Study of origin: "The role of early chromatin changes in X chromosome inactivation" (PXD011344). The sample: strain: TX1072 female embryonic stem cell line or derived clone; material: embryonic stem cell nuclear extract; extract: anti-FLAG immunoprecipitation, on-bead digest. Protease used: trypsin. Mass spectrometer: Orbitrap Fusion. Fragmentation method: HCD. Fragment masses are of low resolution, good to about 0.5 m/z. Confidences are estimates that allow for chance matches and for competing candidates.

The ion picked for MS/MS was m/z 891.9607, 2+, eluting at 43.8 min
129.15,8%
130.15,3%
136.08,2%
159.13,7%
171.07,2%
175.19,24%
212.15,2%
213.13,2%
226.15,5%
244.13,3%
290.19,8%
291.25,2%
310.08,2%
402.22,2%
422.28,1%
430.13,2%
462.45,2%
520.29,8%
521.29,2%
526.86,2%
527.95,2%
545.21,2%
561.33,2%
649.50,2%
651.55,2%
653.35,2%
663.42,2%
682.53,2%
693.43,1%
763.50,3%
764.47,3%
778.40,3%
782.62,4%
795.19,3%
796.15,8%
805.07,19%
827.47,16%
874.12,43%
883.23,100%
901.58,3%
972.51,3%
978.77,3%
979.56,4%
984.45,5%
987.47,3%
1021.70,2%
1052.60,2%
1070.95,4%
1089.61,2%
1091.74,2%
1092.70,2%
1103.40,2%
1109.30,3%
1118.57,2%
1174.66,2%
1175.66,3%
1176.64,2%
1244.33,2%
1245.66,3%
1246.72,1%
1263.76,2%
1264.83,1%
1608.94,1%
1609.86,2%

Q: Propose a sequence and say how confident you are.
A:
* RFTDEESRVFLLDR - near certain, 99%

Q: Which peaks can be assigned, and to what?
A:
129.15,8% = a1
130.15,3% = ?
136.08,2% = ?
159.13,7% = ?
171.07,2% = ?
175.19,24% = y1
212.15,2% = ?
213.13,2% = ?
226.15,5% = ?
244.13,3% = ?
290.19,8% = y2
291.25,2% = ?
310.08,2% = ?
402.22,2% = ?
422.28,1% = ?
430.13,2% = ?
462.45,2% = ?
520.29,8% = b4
521.29,2% = b4+i
526.86,2% = ?
527.95,2% = ?
545.21,2% = ?
561.33,2% = ?
649.50,2% = ?
651.55,2% = ?
653.35,2% = ?
663.42,2% = y5
682.53,2% = ?
693.43,1% = ?
763.50,3% = ?
764.47,3% = ?
778.40,3% = b6
782.62,4% = ?
795.19,3% = ?
796.15,8% = b13-H2O(2+)
805.07,19% = b13(2+) or y13-H2O(2+)
827.47,16% = ?
874.12,43% = ?
883.23,100% = prec-H2O(2+)
901.58,3% = y7-NH3
972.51,3% = ?
978.77,3% = ?
979.56,4% = ?
984.45,5% = ?
987.47,3% = y8-H2O
1021.70,2% = b8
1052.60,2% = ?
1070.95,4% = ?
1089.61,2% = ?
1091.74,2% = ?
1092.70,2% = ?
1103.40,2% = ?
1109.30,3% = ?
1118.57,2% = ?
1174.66,2% = ?
1175.66,3% = ?
1176.64,2% = ?
1244.33,2% = ?
1245.66,3% = y10-H2O
1246.72,1% = ?
1263.76,2% = y10
1264.83,1% = y10+i
1608.94,1% = ?
1609.86,2% = ?

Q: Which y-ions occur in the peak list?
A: y1, y2, y5 and y10.

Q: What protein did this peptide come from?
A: Bcl-2-associated transcription factor 1 (Bclaf1, Q8K019), residues 337 to 350.

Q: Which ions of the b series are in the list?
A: b4, b6 and b8.

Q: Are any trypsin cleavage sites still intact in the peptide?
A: 2 in total, after R1 and R8.